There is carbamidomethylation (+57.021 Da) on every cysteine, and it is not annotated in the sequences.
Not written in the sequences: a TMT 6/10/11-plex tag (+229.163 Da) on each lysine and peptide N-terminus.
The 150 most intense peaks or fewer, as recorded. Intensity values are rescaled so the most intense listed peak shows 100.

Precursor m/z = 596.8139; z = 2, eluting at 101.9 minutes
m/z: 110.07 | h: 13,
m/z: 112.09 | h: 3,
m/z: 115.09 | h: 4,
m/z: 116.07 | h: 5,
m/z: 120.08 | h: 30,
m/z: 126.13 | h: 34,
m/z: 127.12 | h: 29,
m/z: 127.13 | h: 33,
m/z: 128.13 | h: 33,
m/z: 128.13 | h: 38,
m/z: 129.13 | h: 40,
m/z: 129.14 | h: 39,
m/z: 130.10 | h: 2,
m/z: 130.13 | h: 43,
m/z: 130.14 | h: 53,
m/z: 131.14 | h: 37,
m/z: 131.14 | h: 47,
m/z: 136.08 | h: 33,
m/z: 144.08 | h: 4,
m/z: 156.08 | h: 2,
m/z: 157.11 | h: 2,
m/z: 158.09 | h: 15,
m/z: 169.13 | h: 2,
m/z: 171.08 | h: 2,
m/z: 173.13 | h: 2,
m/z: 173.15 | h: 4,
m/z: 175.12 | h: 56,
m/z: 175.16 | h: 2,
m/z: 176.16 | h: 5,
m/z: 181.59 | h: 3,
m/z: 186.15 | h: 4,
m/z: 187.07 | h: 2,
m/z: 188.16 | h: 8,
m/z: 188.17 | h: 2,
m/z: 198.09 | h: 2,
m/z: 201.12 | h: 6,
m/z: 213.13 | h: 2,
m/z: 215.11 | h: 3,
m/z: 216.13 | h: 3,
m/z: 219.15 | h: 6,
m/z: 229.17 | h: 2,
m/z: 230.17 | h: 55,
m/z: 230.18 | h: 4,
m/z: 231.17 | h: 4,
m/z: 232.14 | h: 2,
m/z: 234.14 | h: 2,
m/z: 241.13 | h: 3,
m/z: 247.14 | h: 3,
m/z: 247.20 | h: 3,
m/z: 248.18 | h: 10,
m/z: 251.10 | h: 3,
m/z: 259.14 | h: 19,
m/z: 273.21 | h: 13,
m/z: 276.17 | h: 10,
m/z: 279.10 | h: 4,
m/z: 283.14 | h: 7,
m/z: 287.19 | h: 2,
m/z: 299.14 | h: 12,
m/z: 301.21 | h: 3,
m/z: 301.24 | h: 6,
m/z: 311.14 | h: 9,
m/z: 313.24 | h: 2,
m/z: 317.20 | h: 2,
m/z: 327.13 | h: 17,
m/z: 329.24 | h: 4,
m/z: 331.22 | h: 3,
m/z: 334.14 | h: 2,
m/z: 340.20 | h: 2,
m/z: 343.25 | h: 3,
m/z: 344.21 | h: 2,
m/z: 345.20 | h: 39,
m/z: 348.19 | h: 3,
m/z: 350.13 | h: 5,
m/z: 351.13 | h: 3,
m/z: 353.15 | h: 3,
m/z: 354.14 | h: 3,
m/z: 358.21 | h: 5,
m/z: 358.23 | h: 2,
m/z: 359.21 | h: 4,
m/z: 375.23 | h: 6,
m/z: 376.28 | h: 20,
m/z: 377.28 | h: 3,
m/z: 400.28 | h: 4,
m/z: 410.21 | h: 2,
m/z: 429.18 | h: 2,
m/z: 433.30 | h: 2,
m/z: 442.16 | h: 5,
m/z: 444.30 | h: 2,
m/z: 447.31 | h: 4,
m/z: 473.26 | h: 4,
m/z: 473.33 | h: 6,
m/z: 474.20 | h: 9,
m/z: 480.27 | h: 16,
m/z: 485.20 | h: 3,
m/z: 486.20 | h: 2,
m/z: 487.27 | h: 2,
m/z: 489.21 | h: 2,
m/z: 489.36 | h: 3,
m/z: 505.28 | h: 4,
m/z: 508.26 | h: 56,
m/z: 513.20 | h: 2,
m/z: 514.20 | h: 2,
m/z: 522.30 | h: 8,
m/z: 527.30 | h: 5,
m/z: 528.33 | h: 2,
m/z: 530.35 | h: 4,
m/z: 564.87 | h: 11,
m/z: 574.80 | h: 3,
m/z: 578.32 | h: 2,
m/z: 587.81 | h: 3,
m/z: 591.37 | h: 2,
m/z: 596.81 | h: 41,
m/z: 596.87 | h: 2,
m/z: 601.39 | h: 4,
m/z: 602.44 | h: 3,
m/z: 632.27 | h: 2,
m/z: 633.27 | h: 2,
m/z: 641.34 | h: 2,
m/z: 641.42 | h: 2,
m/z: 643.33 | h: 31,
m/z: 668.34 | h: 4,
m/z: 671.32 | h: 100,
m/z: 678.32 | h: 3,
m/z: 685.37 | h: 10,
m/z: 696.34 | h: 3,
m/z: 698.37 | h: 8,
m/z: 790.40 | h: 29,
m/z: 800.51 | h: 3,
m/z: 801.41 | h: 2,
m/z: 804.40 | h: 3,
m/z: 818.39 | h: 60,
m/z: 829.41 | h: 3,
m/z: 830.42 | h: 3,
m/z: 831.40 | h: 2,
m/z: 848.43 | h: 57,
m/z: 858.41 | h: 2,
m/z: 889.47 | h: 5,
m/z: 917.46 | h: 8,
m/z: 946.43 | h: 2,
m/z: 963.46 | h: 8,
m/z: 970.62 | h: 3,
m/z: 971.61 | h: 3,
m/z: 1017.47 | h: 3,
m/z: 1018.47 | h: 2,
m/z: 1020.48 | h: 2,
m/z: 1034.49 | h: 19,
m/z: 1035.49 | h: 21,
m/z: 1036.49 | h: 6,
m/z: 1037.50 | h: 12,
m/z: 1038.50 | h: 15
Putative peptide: DYYFVTR
Estimated probability: 99%
Also possible: none in contention
Modified residues: only the fixed ones
Molecular formula: C54[13C]4H82N11[15N]O15
Error: +0.4 ppm
Share of listed intensity explained: 75%
Bonds covered: 6 of 6
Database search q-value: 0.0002
Protein match: Guanylate kinase (GUK1, P31006)
Residues: 52-58
Ions assigned: 112.09 [R-NH3 immonium] | 120.08 [F immonium] | 126.13 [reporter] | 127.12 [reporter] | 127.13 [reporter] | 128.13 [reporter] | 128.13 [reporter] | 129.13 [reporter] | 129.14 [reporter] | 130.13 [reporter] | 130.14 [reporter] | 131.14 [reporter] | 131.14 [reporter] | 136.08 [Y immonium] | 157.11 [y1-H2O] | 158.09 [y1-NH3] | 173.13 [int. VT-CO] | 175.12 [y1] | 201.12 [int. VT] | 219.15 [int. FV-CO] | 230.17 [tag ion] | 231.17 [tag ion isotope] | 247.14 [int. FV] | 259.14 [y2-NH3] | 276.17 [y2] | 283.14 [int. YF-CO] | 299.14 [int. YY-CO] | 311.14 [int. YF] | 317.20 [a1] | 327.13 [int. YY] | 345.20 [b1] | 348.19 [int. FVT] | 358.21 [y3-NH3] | 375.23 [y3] | 410.21 [int. YFV] | 474.20 [int. YYF] | 480.27 [a2] | 505.28 [y4-NH3] | 508.26 [b2] | 522.30 [y4] | 587.81 [parent-H2O^2] | 596.81 [parent^2] | 643.33 [a3] | 668.34 [y5-NH3] | 671.32 [b3] | 685.37 [y5] | 790.40 [a4] | 818.39 [b4] | 831.40 [y6-NH3] | 848.43 [y6] | 889.47 [a5] | 917.46 [b5]

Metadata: The biological source of the sample is Sus scrofa domesticus. Lung proteins extracted by boiling in SDS/NP-40 lysis buffer, BCA and in-gel quantitation, TMT 11-plex labelling, peptide fractionation, Orbitrap LC-MS with MS2, SPS-MS3 or RTS-MS3 acquisition. Recorded for this sample: material: lung tissue; tmt mix: control and hydrogen sulfide inhalation lung samples; fraction: fraction 4. Enzymatic digestion was performed using trypsin. The spectra come from Orbitrap Fusion Lumos, and fragmentation was by HCD.